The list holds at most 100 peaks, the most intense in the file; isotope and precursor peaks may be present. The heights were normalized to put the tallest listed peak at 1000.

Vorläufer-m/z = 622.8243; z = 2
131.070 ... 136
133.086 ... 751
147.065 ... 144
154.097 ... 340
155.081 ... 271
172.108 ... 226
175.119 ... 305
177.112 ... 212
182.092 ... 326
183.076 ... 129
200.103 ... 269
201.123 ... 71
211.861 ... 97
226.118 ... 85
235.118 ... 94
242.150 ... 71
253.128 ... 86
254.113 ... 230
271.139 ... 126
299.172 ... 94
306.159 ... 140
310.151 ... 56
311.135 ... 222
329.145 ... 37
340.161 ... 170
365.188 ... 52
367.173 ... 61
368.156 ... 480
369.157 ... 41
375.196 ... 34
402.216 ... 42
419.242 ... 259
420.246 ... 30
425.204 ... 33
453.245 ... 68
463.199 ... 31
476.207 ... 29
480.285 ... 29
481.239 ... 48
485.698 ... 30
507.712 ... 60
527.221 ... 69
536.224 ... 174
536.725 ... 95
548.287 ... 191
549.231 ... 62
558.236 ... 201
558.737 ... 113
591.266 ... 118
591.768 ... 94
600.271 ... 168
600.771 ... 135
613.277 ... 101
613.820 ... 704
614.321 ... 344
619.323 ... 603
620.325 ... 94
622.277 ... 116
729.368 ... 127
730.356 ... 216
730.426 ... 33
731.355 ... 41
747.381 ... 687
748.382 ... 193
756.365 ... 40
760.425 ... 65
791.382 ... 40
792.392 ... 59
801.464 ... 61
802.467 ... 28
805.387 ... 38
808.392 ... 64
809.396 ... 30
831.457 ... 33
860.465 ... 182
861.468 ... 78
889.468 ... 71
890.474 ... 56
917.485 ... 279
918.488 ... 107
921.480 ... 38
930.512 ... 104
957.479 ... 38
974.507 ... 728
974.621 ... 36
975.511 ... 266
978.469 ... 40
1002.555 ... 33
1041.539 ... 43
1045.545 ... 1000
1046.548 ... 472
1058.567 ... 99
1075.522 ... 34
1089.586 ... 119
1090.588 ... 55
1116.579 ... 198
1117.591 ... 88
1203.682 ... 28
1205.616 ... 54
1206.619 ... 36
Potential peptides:
1. QAAGGLQAELMR (confidence 99%)
Elemental formula: C51H89N17O17S
Calculated mass: 1243.6343 Da
Intensity explained: 65%
Bond coverage: 11 of 11
From protein: Nuclear mitotic apparatus protein 1 (Numa1, E9Q7G0)
Residues: 1386-1397
Taxon: Mus musculus
Precursor neutral mass: 1243.634 Da
Order not fixed by the main ion series: none
Peak labels:
m/z 1045.545: y(10)
m/z 974.507: y(9)
m/z 613.820: precursor-H2O 2+
m/z 747.381: y(6)
m/z 619.323: y(5)
m/z 368.156: b(5)-NH3
m/z 1046.548: y(10) isotope
m/z 614.321: precursor-H2O 2+ isotope
m/z 182.092: b(2)-H2O
m/z 175.119: y(1)
m/z 917.485: y(8)
m/z 200.103: b(2)
m/z 975.511: y(9) isotope
m/z 419.242: y(3)
m/z 254.113: b(3)-NH3
m/z 172.108: a(2)
m/z 311.135: b(4)-NH3
m/z 730.356: y(6)-NH3
m/z 1116.579: y(11)
m/z 748.382: y(6) isotope
m/z 548.287: y(4)
m/z 860.465: y(7)
m/z 306.159: y(2)
m/z 183.076: b(2)-NH3
m/z 729.368: y(6)-H2O
m/z 271.139: b(3)
m/z 918.488: y(8) isotope
m/z 620.325: y(5) isotope
m/z 299.172: int GLQ
m/z 1117.591: y(11) isotope
m/z 253.128: b(3)-H2O
m/z 861.468: y(7) isotope
m/z 242.150: int LQ
m/z 808.392: b(9)-H2O
m/z 367.173: b(5)-H2O
m/z 310.151: b(4)-H2O
m/z 365.188: y(6)-H2O 2+
m/z 481.239: b(6)-NH3
m/z 402.216: y(3)-NH3
m/z 731.355: y(6)-NH3 isotope
m/z 369.157: b(5)-NH3 isotope
m/z 921.480: b(10)-H2O
m/z 957.479: y(9)-NH3
m/z 329.145: int QAE
m/z 420.246: y(3) isotope
m/z 809.396: b(9)-H2O isotope

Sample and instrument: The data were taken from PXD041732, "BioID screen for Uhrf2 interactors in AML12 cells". Source species: Mus musculus. The sample: strain: AML12; material: hepatocyte cell line cells; genotype: doxycycline-inducible Uhrf2-BioID; treatment: doxycycline + MG-132; dose: doxycycline 10 ug/ml, MG-132 5 uM; medium: DMEM, 10% FBS, 1% penicillin/streptomycin, 50 uM biotin; extract: streptavidin pull-down of biotinylated proteins. The peptides result from digestion with trypsin. Instrument: Q Exactive HF.